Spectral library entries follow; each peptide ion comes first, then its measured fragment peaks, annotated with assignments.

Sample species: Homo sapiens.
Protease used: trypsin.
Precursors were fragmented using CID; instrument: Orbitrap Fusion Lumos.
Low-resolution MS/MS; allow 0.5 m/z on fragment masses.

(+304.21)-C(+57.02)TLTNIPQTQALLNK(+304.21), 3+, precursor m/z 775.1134
388.33=14.16
451.35=28.56 y1+
504.22=12.08
504.73=11.13
526.36=10.19
531.31=11.19
548.27=13.37
565.43=88.67 y2+
566.35=23.85
640.39=10.83
649.86=18.15
650.40=12.01
655.77=14.00
658.83=25.32
659.32=18.01
677.64=11.24
678.41=41.92 y3+
679.44=18.88
718.30=29.08
718.86=39.11
732.15=12.43
732.52=10.77
742.09=13.45
743.03=11.87
743.45=65.58
750.19=18.33
751.29=14.66
752.81=27.27
753.54=31.23
754.04=20.95
754.53=10.25
756.85=11.07
757.38=13.34
757.82=20.01
758.41=17.92
760.49=10.52
763.85=11.27
765.90=19.71
766.71=38.65 b11++
767.26=28.37
791.48=13.27 y4+
823.48=53.03 b12++ or y12++
823.95=43.26
862.49=11.76 y5+
866.46=16.71
880.00=43.12 b13++ or y13++
880.53=33.11
892.52=10.19
937.58=19.81
1007.60=100.00 b6+
1008.58=41.48 b6+ iso1
1082.06=15.38
1082.66=19.76
1083.17=17.11
1085.20=11.68
1132.69=14.09
1310.82=11.55
1388.79=17.40
1389.58=11.44
1391.77=12.74
1392.81=19.93
1393.80=12.44
1394.91=14.75
1395.91=10.03
ID confidence: near certain

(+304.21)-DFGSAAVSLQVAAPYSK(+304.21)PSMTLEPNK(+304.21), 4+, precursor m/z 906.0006
404.30=9.89
451.37=13.35 y1+
503.44=12.81 y6++
567.76=14.81
641.04=12.17 b10++
659.25=9.58
660.84=7.21 y9++
662.46=52.49 y3+
663.43=12.60 y3+ iso1
690.44=52.49 b11++
690.98=29.08
691.40=8.34
700.80=31.74 y13+++
701.34=9.65
719.88=7.52
725.96=56.30 b12++
726.48=18.66
727.09=7.26
752.45=8.29 b13-H2O++
761.45=46.88 b13++
761.99=45.61
762.61=15.32
791.46=16.54 y4+
799.46=7.28
897.38=7.57
920.56=8.03 y11++
952.52=22.05 b7+
953.49=9.64 b7+ iso1
987.20=10.60
987.59=8.14 y6-H2O+
987.94=8.78
1050.64=100.00 y13++
1051.12=92.24
1051.61=31.49
1052.07=9.27
1058.72=7.64
1059.65=7.01
1086.13=32.10 y14++
1086.64=21.52
1121.70=30.42 y15++
1122.14=26.00
1122.58=11.45
1151.12=29.42 b17++
1151.77=42.38
1152.68=8.12
1159.78=10.67
1160.77=8.20
1171.65=12.47 y16++
1194.73=6.96
1195.74=9.66
1308.81=9.34 b20++
1320.76=11.18 y9+
1321.74=8.56 y9+ iso1
1360.87=9.38
1407.86=9.37
1438.76=12.03
1480.72=12.15 b23++
1481.40=10.02
1521.76=10.33 b13+
1522.76=7.27 b13+ iso1
1650.92=14.92
1651.96=7.35
1654.95=6.90
1655.90=7.47
ID confidence: near certain